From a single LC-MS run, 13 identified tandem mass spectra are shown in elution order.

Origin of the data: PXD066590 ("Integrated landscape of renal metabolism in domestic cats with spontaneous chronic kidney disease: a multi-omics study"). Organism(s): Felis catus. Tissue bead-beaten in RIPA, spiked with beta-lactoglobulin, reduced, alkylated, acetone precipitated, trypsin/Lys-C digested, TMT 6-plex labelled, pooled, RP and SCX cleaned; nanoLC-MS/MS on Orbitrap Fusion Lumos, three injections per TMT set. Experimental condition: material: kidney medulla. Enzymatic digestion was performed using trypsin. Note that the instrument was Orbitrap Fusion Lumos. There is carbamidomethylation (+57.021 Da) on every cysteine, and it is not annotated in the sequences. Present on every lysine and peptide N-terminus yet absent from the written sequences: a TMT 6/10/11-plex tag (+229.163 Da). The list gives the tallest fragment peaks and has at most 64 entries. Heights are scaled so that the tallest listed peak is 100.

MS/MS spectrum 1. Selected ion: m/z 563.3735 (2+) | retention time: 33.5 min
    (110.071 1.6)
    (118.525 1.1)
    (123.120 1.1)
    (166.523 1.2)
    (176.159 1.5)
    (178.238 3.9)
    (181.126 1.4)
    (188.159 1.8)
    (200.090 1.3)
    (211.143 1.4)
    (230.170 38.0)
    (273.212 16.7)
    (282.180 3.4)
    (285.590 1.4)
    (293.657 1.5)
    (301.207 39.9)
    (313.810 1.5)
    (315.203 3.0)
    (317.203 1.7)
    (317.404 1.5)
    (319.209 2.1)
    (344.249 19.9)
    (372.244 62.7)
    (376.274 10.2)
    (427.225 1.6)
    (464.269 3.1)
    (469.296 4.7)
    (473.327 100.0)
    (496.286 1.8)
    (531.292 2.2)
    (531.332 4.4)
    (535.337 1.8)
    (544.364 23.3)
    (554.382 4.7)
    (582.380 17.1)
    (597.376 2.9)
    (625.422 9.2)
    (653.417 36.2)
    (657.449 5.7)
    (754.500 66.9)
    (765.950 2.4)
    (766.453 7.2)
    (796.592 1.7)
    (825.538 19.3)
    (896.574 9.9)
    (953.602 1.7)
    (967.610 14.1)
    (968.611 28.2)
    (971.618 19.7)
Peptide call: AAPLAPK, 99%
Intensity explained: 79%; Cleavages seen: 6 of 6; Protein match: SOGA coiled-coil domain-containing protein (MTCL3, A0ABI7XHH6); Position in protein: 103-109
Annotated peaks: {"211.143": "int(PL)", "230.170": "intact tag", "273.212": "a1", "282.180": "int(APL)", "301.207": "b1", "344.249": "a2", "372.244": "b2", "376.274": "y1", "469.296": "b3", "473.327": "y2", "544.364": "y3", "554.382": "a4", "582.380": "b4", "625.422": "a5", "653.417": "b5", "657.449": "y4", "754.500": "y5", "825.538": "y6"}

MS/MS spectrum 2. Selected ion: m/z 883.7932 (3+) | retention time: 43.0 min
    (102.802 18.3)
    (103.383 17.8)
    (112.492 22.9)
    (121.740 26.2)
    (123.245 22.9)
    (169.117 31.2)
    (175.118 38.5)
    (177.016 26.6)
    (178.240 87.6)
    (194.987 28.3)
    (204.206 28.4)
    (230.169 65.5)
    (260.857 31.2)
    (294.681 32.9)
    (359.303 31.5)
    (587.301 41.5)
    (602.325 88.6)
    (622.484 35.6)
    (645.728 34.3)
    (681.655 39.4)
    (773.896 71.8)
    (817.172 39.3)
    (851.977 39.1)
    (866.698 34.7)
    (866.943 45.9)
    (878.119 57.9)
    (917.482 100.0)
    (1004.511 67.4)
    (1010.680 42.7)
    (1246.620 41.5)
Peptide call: NAGDKENSGTNVSPFAPGVSSR, 90%
Intensity explained: 45%; Cleavages seen: 6 of 21; Protein match: HEAT repeat containing 5B (HEATR5B, A0ABI7XKW5); Position in protein: 1111-1132
Annotated peaks: {"175.118": "y1", "230.169": "intact tag", "587.301": "b4", "602.325": "y6", "773.896": "b11++", "866.943": "b13++", "878.119": "p-NH3+++", "917.482": "y9", "1004.511": "y10"}

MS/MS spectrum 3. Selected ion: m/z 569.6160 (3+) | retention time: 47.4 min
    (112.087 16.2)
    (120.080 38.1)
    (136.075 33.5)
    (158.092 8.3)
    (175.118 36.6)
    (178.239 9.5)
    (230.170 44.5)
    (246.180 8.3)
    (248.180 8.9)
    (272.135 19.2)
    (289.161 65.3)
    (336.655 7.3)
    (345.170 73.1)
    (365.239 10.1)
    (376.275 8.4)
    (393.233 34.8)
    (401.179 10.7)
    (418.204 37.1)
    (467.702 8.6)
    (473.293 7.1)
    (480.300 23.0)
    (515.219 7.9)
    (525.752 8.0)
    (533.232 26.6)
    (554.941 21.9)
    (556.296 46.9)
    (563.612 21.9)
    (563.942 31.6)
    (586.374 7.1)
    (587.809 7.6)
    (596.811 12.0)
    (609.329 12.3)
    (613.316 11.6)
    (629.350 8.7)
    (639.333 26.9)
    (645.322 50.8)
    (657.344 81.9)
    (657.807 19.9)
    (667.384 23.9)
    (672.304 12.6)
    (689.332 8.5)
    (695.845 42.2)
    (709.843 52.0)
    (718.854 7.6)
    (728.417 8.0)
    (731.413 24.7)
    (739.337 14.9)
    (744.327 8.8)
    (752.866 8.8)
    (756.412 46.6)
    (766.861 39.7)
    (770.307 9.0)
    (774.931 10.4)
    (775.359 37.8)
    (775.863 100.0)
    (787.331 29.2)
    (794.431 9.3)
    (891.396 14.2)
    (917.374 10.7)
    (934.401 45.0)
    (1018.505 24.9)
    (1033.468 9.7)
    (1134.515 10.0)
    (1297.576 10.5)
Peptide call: YYTVFDRDENR, 99%
Intensity explained: 70%; Cleavages seen: 9 of 10; Protein match: Cathepsin D (A0ABI7W5T3); Position in protein: 390-400
Annotated peaks: {"112.087": "R-NH3 immonium", "120.080": "F immonium", "136.075": "Y immonium", "158.092": "y1-NH3", "175.118": "y1", "230.170": "intact tag", "272.135": "y2-NH3", "289.161": "y2", "336.655": "y5-NH3++", "345.170": "y5++", "365.239": "a1", "393.233": "b1", "401.179": "y3-NH3", "418.204": "y3", "467.702": "y7-NH3++", "515.219": "y4-H2O", "525.752": "y8++", "533.232": "y4", "556.296": "b2", "563.612": "p-H2O+++", "563.942": "p-NH3+++", "587.809": "b7++", "629.350": "a3", "639.333": "b3-H2O", "645.322": "b8++", "657.344": "b3", "657.807": "y10++", "672.304": "y5-NH3", "689.332": "y5", "709.843": "b9++", "728.417": "a4", "756.412": "b4", "766.861": "b10++", "787.331": "y6-NH3", "934.401": "y7-NH3", "1018.505": "b6", "1033.468": "y8-NH3", "1134.515": "y9-NH3", "1297.576": "y10-NH3"}

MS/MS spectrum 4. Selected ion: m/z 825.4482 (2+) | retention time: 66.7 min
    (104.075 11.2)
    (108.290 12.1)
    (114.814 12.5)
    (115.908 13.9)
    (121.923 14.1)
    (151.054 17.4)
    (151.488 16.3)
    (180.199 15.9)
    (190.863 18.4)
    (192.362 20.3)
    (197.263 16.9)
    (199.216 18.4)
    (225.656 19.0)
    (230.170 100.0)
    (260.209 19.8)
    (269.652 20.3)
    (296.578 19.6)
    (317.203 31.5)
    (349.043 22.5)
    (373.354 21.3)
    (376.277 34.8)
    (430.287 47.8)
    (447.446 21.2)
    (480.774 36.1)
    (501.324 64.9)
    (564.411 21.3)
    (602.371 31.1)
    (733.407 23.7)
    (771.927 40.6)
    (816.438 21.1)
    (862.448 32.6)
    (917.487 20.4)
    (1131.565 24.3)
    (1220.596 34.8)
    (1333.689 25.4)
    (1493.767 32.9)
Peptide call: SLATWENENK, 99%
Intensity explained: 48%; Cleavages seen: 7 of 9; Protein match: Cellular retinoic acid binding protein 1 (CRABP1, A0ABI7YFG4); Position in protein: 218-227
Annotated peaks: {"230.170": "intact tag", "317.203": "b1", "376.277": "y1", "430.287": "b2", "501.324": "b3", "602.371": "b4", "733.407": "y4", "816.438": "p-H2O++", "862.448": "y5", "917.487": "b6", "1131.565": "y7-H2O", "1333.689": "y9"}

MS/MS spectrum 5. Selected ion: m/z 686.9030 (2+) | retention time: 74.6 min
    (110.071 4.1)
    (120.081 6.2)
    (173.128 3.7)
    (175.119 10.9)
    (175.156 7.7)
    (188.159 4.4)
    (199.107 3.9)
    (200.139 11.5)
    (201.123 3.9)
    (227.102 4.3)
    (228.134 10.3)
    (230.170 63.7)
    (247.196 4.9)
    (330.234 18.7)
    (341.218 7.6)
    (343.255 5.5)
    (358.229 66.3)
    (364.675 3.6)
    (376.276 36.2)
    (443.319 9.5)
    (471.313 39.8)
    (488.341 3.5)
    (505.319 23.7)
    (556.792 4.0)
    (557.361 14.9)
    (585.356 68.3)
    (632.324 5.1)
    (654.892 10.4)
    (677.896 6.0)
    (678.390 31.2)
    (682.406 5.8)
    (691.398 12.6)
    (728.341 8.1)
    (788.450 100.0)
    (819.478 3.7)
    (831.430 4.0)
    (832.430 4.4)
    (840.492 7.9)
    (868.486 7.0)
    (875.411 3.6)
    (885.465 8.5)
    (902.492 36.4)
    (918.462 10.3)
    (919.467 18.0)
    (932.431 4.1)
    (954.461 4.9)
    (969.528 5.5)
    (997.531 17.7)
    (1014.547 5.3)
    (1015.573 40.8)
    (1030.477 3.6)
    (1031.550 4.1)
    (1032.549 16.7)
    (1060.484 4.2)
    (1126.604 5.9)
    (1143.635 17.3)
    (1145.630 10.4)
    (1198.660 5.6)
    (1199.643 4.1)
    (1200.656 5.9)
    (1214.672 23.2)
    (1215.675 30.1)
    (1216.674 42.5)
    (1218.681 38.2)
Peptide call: QLNPWEK, 99%
Intensity explained: 63%; Cleavages seen: 6 of 6; Protein match: ATP synthase complex subunit 8 (ATPase8, Q7HLH2); Position in protein: 47-53
Annotated peaks: {"200.139": "int(LN-CO)", "228.134": "int(LN)", "230.170": "intact tag", "330.234": "a1", "358.229": "b1", "376.276": "y1", "443.319": "a2", "471.313": "b2", "505.319": "y2", "557.361": "a3", "585.356": "b3", "677.896": "p-H2O++", "678.390": "p-NH3++", "682.406": "b4", "691.398": "y3", "788.450": "y4", "840.492": "a5", "868.486": "b5", "885.465": "y5-NH3", "902.492": "y5", "997.531": "b6", "1015.573": "y6"}

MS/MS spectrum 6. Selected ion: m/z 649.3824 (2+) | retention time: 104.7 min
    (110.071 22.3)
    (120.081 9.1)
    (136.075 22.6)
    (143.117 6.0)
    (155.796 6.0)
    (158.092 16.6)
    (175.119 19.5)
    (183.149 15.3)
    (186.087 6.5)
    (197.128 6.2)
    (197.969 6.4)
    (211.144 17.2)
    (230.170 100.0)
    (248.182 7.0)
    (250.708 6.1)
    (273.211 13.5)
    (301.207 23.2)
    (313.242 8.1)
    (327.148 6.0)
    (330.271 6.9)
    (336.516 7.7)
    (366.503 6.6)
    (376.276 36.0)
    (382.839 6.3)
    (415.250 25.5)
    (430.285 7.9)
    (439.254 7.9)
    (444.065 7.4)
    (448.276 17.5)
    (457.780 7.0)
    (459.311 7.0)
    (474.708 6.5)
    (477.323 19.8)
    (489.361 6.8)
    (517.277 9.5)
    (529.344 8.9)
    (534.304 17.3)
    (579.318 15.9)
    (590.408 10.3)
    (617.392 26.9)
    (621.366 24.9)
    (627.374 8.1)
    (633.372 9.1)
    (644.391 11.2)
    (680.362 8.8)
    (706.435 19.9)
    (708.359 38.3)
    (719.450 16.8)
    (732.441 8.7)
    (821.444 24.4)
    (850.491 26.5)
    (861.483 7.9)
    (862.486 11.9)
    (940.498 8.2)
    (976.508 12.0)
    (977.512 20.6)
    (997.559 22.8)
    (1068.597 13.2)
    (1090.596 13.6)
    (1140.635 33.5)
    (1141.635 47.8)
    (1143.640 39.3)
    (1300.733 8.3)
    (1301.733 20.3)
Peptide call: AFMELTK, 99%
Intensity explained: 38%; Cleavages seen: 6 of 6; Protein match: Phosphoacetylglucosamine mutase (PGM3, A0ABI7XBB7); Position in protein: 190-196
Annotated peaks: {"120.081": "F immonium", "230.170": "intact tag", "273.211": "a1", "301.207": "b1", "376.276": "y1", "448.276": "b2", "459.311": "y2-H2O", "477.323": "y2", "579.318": "b3", "590.408": "y3", "680.362": "a4", "708.359": "b4", "719.450": "y4", "821.444": "b5", "850.491": "y5", "997.559": "y6"}

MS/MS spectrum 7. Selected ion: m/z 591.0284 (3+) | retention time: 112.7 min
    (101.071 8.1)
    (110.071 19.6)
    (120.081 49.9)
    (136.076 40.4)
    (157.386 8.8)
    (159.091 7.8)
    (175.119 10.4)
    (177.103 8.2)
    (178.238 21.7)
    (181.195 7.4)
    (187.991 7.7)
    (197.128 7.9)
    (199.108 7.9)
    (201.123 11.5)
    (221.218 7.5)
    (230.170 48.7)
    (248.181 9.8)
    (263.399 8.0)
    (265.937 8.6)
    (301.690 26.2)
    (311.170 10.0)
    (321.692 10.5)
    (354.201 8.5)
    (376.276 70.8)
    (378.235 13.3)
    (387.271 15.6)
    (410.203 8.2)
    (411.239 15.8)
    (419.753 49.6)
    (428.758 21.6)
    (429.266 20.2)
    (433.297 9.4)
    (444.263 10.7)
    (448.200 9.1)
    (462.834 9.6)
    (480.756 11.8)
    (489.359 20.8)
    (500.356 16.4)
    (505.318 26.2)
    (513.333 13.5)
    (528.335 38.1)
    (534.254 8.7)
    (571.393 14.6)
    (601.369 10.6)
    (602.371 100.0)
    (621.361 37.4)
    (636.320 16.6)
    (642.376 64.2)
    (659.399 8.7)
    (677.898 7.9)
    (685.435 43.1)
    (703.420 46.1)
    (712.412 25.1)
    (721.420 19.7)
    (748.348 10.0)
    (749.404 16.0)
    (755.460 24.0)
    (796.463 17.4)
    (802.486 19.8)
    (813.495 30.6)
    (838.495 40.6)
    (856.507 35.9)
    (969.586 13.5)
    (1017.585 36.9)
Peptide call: GAAVNLTLVTPEK, 99%
Intensity explained: 42%; Cleavages seen: 10 of 12; Protein match: Solute carrier family 25 member 18 (SLC25A18, A0ABI7Z0J8); Position in protein: 67-79
Annotated peaks: {"230.170": "intact tag", "301.690": "y3++", "376.276": "y1", "429.266": "b3", "505.318": "y2", "528.335": "b4", "602.371": "y3", "642.376": "b5", "703.420": "y4", "755.460": "b6", "802.486": "y5", "838.495": "b7-H2O", "856.507": "b7", "969.586": "b8"}

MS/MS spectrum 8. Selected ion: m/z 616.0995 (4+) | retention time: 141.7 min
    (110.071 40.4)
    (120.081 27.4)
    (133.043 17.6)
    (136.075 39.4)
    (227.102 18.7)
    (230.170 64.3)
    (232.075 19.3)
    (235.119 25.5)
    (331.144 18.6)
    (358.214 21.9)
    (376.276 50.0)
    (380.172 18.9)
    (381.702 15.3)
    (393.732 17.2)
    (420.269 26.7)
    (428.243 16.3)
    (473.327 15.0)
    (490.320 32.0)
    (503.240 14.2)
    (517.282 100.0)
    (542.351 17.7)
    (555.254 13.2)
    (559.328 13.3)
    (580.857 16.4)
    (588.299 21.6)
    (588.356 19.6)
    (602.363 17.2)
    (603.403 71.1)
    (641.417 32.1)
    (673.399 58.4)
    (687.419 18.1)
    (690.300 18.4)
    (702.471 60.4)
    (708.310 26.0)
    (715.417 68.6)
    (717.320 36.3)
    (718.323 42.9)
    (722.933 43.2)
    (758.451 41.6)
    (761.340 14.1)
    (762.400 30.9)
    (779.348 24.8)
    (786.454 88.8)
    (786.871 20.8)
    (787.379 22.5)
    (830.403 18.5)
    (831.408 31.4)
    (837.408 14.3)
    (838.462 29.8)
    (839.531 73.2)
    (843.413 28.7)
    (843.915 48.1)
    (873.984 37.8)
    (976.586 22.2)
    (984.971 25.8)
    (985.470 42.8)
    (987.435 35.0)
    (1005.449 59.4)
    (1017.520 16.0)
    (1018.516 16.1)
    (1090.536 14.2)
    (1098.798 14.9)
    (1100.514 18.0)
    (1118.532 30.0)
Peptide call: GTEVVACAVNALAHHVLNK, 99%
Intensity explained: 51%; Cleavages seen: 13 of 18; Protein match: L-fuconate dehydratase (ENOSF1, A0ABI7WES6); Position in protein: 61-79
Annotated peaks: {"110.071": "H immonium", "133.043": "C(cam) immonium", "230.170": "intact tag", "232.075": "int(AC)", "331.144": "int(VAC)", "376.276": "y1", "420.269": "y5++", "490.320": "y2", "517.282": "b3", "580.857": "y8++", "603.403": "y3", "673.399": "y10++", "687.419": "a5", "702.471": "y4", "715.417": "b5", "722.933": "y11++", "758.451": "y12++", "786.454": "b6", "838.462": "y13++", "839.531": "y5", "873.984": "y14++", "976.586": "y6", "1017.520": "b8", "1018.516": "b8 isotope"}

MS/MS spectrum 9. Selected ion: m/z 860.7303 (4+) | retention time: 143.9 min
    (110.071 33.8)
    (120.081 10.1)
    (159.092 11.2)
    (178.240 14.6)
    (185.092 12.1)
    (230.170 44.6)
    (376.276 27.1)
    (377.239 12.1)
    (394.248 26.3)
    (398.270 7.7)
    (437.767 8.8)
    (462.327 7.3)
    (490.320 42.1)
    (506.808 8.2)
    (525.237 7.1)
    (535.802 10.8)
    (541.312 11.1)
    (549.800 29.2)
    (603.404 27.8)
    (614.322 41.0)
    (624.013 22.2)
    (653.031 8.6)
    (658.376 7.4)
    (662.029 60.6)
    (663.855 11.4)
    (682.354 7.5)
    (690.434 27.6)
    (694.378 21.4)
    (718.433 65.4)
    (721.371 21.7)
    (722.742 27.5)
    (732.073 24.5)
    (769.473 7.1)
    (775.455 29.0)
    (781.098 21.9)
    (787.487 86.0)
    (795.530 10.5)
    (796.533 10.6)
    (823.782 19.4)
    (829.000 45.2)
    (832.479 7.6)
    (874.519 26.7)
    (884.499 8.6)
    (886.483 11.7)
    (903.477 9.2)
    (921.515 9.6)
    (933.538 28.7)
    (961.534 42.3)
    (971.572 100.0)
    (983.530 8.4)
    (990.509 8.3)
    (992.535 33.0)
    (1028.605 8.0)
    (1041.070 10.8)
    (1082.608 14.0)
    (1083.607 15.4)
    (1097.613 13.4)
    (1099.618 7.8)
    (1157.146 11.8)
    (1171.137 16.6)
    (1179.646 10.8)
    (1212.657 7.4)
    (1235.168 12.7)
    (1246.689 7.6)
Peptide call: FIIDGWHEVDAKNPLFQPSPSLNK, 99%
Intensity explained: 81%; Cleavages seen: 20 of 23; Protein match: 3-hydroxyacyl-CoA dehydrogenase (HADH, A0ABI7YAW0); Position in protein: 278-301
Annotated peaks: {"110.071": "H immonium", "120.081": "F immonium", "159.092": "W immonium", "185.092": "int(PS)", "230.170": "intact tag", "376.276": "y1", "377.239": "b1", "394.248": "y5++", "437.767": "y6++", "462.327": "a2", "490.320": "b2", "541.312": "y8-H2O++", "549.800": "b7++", "603.404": "b3", "614.322": "b8++", "624.013": "b12+++", "658.376": "int(DAKN)", "662.029": "b13+++", "663.855": "b9++", "690.434": "y4", "694.378": "b14+++", "718.433": "b4", "721.371": "b10++", "732.073": "b15+++", "769.473": "y5-H2O", "775.455": "b5", "781.098": "b16+++", "787.487": "y5", "823.782": "b17+++", "874.519": "y6", "933.538": "a6", "961.534": "b6", "971.572": "y7", "983.530": "b13-H2O++", "992.535": "b13++", "1041.070": "b14++", "1082.608": "y8-NH3", "1083.607": "y8-NH3 isotope", "1097.613": "b15++", "1171.137": "b16++", "1235.168": "b17++", "1246.689": "y9"}

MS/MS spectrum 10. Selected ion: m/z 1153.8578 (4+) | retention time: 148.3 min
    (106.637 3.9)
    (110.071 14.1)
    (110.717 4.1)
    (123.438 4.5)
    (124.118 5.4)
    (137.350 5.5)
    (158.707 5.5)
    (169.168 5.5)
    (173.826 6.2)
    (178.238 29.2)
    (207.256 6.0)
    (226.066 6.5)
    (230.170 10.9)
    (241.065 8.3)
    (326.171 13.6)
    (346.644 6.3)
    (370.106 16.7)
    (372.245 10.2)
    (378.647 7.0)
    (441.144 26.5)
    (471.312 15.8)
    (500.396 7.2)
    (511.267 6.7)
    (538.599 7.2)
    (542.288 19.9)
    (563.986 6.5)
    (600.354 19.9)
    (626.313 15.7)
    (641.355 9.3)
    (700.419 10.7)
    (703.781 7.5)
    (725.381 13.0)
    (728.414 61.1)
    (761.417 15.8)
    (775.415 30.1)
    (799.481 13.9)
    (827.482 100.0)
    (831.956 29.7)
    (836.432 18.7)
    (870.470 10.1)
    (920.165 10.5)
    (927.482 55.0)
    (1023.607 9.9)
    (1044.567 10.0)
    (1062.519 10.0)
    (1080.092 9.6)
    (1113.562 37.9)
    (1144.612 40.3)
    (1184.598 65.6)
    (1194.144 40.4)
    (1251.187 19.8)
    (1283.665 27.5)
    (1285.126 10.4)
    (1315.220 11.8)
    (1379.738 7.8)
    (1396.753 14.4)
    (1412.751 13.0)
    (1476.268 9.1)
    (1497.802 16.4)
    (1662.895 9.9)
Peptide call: AAVEQVPVEPYHIPLSQAEVIQEGSDVTLVAWGTQVHVMR, 99%
Intensity explained: 70%; Cleavages seen: 22 of 39; Protein match: 3-methyl-2-oxobutanoate dehydrogenase (2-methylpropanoyl-transferring) (BCKDHB, A0ABI7XGS7); Position in protein: 282-321
Annotated peaks: {"110.071": "H immonium", "230.170": "intact tag", "326.171": "int(PVE)", "372.245": "b2", "471.312": "b3", "511.267": "int(PYHI)", "542.288": "y4", "600.354": "b4", "626.313": "int(PLSQAE)", "641.355": "y5", "700.419": "a5", "728.414": "b5", "775.415": "b12++", "827.482": "b6", "831.956": "b13++", "870.470": "y7", "927.482": "y8", "1023.607": "b8", "1044.567": "b17++", "1080.092": "b18++", "1113.562": "y9", "1144.612": "b19++", "1184.598": "y10", "1194.144": "b20++", "1283.665": "y11", "1379.738": "y12-NH3", "1396.753": "y12", "1412.751": "b11", "1497.802": "y13", "1662.895": "b13"}

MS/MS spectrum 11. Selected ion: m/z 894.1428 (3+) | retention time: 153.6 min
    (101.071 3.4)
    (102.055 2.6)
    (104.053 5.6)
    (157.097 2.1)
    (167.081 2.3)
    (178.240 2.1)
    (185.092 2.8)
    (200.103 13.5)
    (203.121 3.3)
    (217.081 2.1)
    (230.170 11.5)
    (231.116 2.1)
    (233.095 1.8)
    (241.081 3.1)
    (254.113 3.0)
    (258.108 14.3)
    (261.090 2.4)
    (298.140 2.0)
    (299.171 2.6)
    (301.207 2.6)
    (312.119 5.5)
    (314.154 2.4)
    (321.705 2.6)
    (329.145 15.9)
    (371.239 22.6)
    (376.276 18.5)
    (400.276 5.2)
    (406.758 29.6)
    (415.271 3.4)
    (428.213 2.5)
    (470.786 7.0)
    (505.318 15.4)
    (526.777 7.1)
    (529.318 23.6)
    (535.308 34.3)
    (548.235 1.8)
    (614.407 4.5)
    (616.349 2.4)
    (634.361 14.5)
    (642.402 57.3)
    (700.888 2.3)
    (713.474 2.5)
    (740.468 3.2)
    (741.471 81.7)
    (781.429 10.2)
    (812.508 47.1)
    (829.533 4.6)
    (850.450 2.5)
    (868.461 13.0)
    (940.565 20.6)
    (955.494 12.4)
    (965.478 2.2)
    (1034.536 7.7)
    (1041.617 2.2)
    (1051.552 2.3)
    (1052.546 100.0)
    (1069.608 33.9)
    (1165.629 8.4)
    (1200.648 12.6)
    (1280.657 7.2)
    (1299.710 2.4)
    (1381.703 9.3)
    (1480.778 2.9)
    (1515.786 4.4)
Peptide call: AVEIVAQEMVTDLPSSFEEK, 99%
Intensity explained: 82%; Cleavages seen: 19 of 19; Protein match: Sterol carrier protein 2 (SCP2, A0ABI7ZBT2); Position in protein: 269-288
Annotated peaks: {"101.071": "Q immonium", "102.055": "E immonium", "104.053": "M immonium", "157.097": "int(PS-CO)", "167.081": "int(PS-H2O)", "185.092": "int(PS)", "200.103": "int(AQ)", "203.121": "int(MV-CO)", "217.081": "int(TD)", "230.170": "intact tag", "231.116": "int(MV)", "233.095": "int(EM-CO)", "258.108": "int(QE)", "261.090": "int(EM)", "299.171": "int(VAQ)", "301.207": "b1", "329.145": "int(AQE)", "376.276": "y1", "400.276": "b2", "428.213": "int(VAQE)", "505.318": "y2", "526.777": "y7++", "529.318": "b3", "548.235": "int(PSSFE)", "614.407": "a4", "616.349": "y3-H2O", "634.361": "y3", "642.402": "b4", "713.474": "a5", "741.471": "b5", "781.429": "y4", "812.508": "b6", "850.450": "y5-H2O", "868.461": "y5", "940.565": "b7", "955.494": "y6", "1034.536": "y7-H2O", "1041.617": "a8", "1052.546": "y7", "1069.608": "b8", "1165.629": "y8", "1200.648": "b9", "1280.657": "y9", "1299.710": "b10", "1381.703": "y10", "1480.778": "y11", "1515.786": "b12"}

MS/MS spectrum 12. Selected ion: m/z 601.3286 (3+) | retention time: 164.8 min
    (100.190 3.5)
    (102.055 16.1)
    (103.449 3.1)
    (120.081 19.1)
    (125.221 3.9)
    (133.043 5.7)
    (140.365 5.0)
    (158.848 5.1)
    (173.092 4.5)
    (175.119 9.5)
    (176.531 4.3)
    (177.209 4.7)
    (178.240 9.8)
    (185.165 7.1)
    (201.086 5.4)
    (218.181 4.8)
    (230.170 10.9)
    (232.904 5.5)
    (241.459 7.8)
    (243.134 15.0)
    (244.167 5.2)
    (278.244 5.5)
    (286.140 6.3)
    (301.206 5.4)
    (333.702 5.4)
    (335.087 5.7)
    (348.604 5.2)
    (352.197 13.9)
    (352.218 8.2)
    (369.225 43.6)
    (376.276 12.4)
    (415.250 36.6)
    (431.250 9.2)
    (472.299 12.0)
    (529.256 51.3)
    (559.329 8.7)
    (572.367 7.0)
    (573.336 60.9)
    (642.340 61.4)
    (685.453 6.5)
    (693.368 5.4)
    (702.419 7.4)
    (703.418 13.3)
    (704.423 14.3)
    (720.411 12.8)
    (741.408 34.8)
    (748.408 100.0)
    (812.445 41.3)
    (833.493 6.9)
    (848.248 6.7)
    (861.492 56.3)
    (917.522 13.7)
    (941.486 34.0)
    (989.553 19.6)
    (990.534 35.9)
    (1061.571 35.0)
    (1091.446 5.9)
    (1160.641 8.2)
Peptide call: IEEFLEAVLCPPR, 99%
Intensity explained: 65%; Cleavages seen: 9 of 12; Protein match: Chloride intracellular channel protein (CLIC1, A0ABI7Y7D5); Position in protein: 69-81
Annotated peaks: {"102.055": "E immonium", "120.081": "F immonium", "133.043": "C(cam) immonium", "173.092": "int(EA-CO)", "175.119": "y1", "201.086": "int(EA)", "230.170": "intact tag", "243.134": "int(LE)", "352.197": "y3-NH3", "369.225": "y3", "472.299": "b2", "529.256": "y4", "642.340": "y5", "720.411": "a4", "741.408": "y6", "748.408": "b4", "812.445": "y7", "833.493": "a5", "861.492": "b5", "941.486": "y8", "990.534": "b6", "1061.571": "b7", "1160.641": "b8"}

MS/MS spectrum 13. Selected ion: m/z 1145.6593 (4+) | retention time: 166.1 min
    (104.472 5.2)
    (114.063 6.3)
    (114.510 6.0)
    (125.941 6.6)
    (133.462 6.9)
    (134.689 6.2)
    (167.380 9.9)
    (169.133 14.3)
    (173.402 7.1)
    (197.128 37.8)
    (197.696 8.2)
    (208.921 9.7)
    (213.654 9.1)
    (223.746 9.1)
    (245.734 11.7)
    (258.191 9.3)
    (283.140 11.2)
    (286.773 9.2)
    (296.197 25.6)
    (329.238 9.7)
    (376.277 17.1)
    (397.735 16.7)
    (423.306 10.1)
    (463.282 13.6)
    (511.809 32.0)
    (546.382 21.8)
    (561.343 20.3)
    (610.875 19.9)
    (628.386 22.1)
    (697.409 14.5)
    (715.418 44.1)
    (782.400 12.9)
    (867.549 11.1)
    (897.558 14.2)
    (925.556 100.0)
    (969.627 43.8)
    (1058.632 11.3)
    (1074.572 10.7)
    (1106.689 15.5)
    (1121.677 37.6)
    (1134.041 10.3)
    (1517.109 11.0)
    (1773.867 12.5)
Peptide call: VADLSPIPVVLYSVPANTGLDLPVDAVVTLSQHPNIVGIK, 90%
Intensity explained: 58%; Cleavages seen: 9 of 39; Protein match: 4-hydroxy-2-oxoglutarate aldolase, mitochondrial (HOGA1, A0ABI7Y803); Position in protein: 157-196
Annotated peaks: {"169.133": "int(PV-CO)", "197.128": "int(PV)", "283.140": "int(PAN)", "296.197": "int(PVV)", "329.238": "b1", "376.277": "y1", "546.382": "y3", "628.386": "b4", "697.409": "b5-H2O", "715.418": "b5", "897.558": "a7", "925.556": "b7", "969.627": "y7", "1106.689": "y8", "1121.677": "b9"}